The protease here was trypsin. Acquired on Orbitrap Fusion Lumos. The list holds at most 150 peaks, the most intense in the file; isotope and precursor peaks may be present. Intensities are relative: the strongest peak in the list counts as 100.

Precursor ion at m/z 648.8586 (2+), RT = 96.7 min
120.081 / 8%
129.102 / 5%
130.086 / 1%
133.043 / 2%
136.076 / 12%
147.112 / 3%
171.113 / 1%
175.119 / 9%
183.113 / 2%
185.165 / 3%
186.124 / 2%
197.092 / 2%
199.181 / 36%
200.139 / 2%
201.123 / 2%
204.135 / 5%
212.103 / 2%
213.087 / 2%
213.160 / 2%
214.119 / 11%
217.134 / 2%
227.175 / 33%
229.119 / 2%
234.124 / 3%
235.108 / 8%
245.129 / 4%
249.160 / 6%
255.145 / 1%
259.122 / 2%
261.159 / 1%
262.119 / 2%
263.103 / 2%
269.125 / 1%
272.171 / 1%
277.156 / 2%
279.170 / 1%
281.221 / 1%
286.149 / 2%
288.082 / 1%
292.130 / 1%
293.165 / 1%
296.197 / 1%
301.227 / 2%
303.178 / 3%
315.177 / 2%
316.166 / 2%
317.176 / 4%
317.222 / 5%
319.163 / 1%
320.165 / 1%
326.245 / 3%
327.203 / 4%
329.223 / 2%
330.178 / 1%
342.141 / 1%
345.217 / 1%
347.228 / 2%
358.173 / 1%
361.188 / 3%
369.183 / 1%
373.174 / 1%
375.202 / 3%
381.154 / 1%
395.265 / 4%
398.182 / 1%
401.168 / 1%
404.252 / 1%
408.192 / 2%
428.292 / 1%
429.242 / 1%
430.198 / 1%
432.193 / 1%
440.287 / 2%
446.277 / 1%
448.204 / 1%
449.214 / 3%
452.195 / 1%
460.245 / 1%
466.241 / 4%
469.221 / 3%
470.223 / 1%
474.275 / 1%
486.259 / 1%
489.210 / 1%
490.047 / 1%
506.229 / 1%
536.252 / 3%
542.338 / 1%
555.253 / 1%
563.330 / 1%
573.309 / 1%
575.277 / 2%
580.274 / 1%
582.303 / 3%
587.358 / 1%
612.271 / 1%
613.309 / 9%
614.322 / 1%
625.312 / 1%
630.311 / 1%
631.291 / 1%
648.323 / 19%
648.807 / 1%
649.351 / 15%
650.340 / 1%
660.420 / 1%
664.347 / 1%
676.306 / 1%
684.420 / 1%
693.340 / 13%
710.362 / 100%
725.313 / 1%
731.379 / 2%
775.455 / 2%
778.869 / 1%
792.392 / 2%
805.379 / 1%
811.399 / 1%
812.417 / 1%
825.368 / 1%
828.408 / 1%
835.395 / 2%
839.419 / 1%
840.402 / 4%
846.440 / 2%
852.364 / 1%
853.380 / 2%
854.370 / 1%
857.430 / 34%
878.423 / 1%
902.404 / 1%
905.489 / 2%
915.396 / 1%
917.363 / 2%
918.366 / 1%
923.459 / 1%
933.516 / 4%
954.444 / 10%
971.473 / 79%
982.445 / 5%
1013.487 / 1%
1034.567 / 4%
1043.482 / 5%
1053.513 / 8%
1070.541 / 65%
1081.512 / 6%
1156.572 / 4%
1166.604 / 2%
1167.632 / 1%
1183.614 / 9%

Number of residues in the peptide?
Number of residues: 10.

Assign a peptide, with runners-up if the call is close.
LLVNFPFYQR - 99%

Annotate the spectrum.
710.362 y5, 971.473 y7, 1070.541 y8, 199.181 a2, 857.430 y6, 227.175 b2, 693.340 y5-NH3, 136.076 imm Y, 214.119 int(VN), 954.444 y7-NH3, 175.119 y1, 613.309 y4, 120.081 imm F, 1053.513 y8-NH3, 466.241 y3, 327.203 int(LVN), 840.402 y6-NH3, 245.129 int(FP), 536.252 int(PFYQ), 185.165 int(LV-CO), 361.188 int(VNF), 234.124 int(NF-CO), 449.214 y3-NH3, 326.245 b3, 303.178 y2, 262.119 int(NF), 213.160 int(LV), 286.149 y2-NH3, 408.192 int(PFY), 186.124 int(VN-CO), 217.134 int(FP-CO), 440.287 b4, 1166.604 y9-NH3, 587.358 b5, 292.130 int(YQ)